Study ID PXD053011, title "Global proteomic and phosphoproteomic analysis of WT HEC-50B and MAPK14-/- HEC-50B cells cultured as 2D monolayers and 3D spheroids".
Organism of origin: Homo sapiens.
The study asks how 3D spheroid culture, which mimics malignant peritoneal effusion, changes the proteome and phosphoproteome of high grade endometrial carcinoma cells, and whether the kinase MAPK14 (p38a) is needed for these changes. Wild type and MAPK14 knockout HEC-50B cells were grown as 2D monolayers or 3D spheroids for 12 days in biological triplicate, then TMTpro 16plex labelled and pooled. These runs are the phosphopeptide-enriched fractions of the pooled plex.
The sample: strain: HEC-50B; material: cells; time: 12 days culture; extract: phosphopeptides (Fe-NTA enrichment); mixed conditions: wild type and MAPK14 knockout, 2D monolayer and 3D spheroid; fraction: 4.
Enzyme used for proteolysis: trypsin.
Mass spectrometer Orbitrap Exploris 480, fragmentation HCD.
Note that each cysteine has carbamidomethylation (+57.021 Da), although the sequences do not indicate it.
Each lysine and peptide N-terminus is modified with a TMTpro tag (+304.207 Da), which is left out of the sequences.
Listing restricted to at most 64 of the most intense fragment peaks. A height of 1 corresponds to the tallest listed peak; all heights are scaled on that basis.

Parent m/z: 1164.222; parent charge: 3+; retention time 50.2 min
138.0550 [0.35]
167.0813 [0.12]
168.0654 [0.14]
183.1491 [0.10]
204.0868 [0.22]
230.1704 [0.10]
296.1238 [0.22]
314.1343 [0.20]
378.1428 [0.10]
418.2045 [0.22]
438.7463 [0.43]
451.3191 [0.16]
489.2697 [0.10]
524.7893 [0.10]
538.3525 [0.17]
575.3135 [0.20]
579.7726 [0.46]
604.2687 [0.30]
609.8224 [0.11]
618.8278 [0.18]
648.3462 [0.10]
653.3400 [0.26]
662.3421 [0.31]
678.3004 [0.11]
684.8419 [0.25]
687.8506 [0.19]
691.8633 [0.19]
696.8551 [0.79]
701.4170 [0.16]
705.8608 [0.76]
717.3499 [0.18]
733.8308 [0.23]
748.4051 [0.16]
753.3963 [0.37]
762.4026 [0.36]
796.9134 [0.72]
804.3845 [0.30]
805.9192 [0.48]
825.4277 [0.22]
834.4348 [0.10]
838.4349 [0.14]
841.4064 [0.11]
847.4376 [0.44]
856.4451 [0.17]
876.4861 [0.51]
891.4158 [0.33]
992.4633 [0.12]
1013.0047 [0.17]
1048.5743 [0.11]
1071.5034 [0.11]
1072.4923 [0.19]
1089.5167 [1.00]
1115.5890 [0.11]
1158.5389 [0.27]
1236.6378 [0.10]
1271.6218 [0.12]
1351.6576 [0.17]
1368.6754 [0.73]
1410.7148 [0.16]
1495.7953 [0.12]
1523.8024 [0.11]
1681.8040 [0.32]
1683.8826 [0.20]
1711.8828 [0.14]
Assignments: {"296.1238": "int. PSE-H2O", "314.1343": "int. PSE", "378.1428": "int. PLS(ph)", "418.2045": "y3+", "438.7463": "b5++", "489.2697": "b6++", "524.7893": "b7++", "575.3135": "b8++", "579.7726": "y11-H3PO4++", "604.2687": "y5+", "609.8224": "b9-H2O++", "618.8278": "b9++", "653.3400": "b10-H2O++", "662.3421": "b10++", "684.8419": "y13-H3PO4++", "696.8551": "b11-H2O++", "705.8608": "b11++", "717.3499": "y6+", "733.8308": "y13++", "753.3963": "b12-H2O++", "762.4026": "b12++", "796.9134": "b13-H2O++", "804.3845": "y7+", "805.9192": "b13++", "841.4064": "y16-H3PO4++", "847.4376": "b14-H2O++", "856.4451": "b14++", "876.4861": "b5+", "891.4158": "y8+", "992.4633": "y9+", "1013.0047": "b17++", "1048.5743": "b7+", "1071.5034": "y10-H2O+", "1072.4923": "y10-NH3+", "1089.5167": "y10+", "1158.5389": "prec-NH3+++", "1271.6218": "y12-H3PO4+", "1368.6754": "y13-H3PO4+", "1410.7148": "b11+", "1495.7953": "a12+", "1523.8024": "b12+", "1681.8040": "y16-H3PO4+", "1683.8826": "a14+", "1711.8828": "b14+"}
Top candidate: RNSVDTATSSSLSTPSEPLS(ph)PTSSLGEERN [almost certain]
Modifications: phosphorylation on S20 | Molecular formula: C133[13C]7H234N39[15N]2O60P | Source protein: Glycogen [starch] synthase, muscle (GYS1, P13807) | Species: Homo sapiens | Precursor neutral mass: 3489.644 Da